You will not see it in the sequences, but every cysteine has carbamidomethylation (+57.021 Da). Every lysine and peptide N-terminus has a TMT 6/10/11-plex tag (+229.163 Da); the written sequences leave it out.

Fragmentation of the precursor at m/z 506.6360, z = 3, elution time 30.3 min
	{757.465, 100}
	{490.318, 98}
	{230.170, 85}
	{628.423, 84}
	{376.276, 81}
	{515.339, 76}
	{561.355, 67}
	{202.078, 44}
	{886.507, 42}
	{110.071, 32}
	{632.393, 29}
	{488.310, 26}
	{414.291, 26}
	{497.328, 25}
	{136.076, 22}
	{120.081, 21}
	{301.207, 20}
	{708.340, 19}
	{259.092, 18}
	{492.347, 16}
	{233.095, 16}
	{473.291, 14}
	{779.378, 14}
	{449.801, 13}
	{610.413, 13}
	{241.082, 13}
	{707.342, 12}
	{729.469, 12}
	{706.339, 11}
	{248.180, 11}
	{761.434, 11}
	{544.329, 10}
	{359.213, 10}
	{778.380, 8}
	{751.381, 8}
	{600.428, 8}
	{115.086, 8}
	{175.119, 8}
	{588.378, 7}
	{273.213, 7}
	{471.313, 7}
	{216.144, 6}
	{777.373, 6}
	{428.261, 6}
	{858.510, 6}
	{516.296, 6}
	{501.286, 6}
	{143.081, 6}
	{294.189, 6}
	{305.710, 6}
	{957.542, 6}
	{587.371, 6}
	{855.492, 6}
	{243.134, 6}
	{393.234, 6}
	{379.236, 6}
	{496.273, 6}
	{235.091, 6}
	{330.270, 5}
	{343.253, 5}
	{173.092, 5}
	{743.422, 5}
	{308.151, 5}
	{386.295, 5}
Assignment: AITLEEAANK [near certain, 99%]
Modifications: only the fixed ones; Calculated mass: 1516.8867 Da; Mass error: -0.3 ppm; Precursor neutral mass: 1516.886 Da; Peptide ends: one end was not made by the enzyme; Residues whose order the peaks leave open: none
Peak annotations: 115.086 int(AA-CO) | 143.081 int(AA) | 230.170 tag ion | 241.082 int(EE-H2O) | 243.134 int(LE) | 259.092 int(EE) | 273.213 a1 | 301.207 b1 | 376.276 y1 | 386.295 a2 | 414.291 b2 | 473.291 y2-NH3 | 490.318 y2 | 497.328 b3-H2O | 515.339 b3 | 544.329 y3-NH3 | 561.355 y3 | 600.428 a4 | 610.413 b4-H2O | 628.423 b4 | 632.393 y4 | 729.469 a5 | 743.422 y5-H2O | 757.465 b5 | 761.434 y5 | 858.510 a6 | 886.507 b6 | 957.542 b7

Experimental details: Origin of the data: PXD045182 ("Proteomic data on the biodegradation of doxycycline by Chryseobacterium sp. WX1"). Taxonomy: Chryseobacterium sp. P567. The enzyme used for digestion was trypsin. Instrument = Orbitrap Exploris 480; fragmentation = HCD.